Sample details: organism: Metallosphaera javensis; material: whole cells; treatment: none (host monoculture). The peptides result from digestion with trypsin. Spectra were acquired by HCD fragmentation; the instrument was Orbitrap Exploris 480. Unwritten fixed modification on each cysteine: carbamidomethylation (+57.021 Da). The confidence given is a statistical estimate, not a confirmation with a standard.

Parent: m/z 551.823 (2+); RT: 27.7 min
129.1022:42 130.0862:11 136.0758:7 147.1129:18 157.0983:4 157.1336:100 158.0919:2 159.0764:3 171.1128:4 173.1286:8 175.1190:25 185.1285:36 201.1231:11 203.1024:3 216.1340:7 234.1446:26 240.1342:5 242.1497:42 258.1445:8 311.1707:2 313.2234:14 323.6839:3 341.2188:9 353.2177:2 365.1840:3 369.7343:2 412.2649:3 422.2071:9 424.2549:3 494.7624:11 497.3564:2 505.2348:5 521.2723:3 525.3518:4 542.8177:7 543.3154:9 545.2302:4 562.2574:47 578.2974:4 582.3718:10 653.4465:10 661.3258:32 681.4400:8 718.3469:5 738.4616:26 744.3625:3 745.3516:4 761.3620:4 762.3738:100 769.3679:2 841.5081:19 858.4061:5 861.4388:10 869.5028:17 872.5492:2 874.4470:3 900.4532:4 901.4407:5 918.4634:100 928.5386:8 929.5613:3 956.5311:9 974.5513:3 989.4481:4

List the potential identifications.
RVGIVGVGMSK
Est. probability: 99%

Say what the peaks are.
y1+ 147.11
y2+ 234.14
y3+ 365.18
y4+ 422.21
y5+ 521.27
y6+ 578.30
b5+ 525.35
b6+ 582.37
b7+ 681.44
b8+ 738.46
b8++ 369.73
b9+ 869.50
b10+ 956.53
y1-H2O+ 129.10
y1-NH3+ 130.09
y2-H2O+ 216.13
a5+ 497.36
a7+ 653.45
a9+ 841.51
a10+ 928.54
p-H2O++ 542.82
p-NH3++ 543.32

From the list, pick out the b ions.
b5, b6, b7, b8, b9 and b10.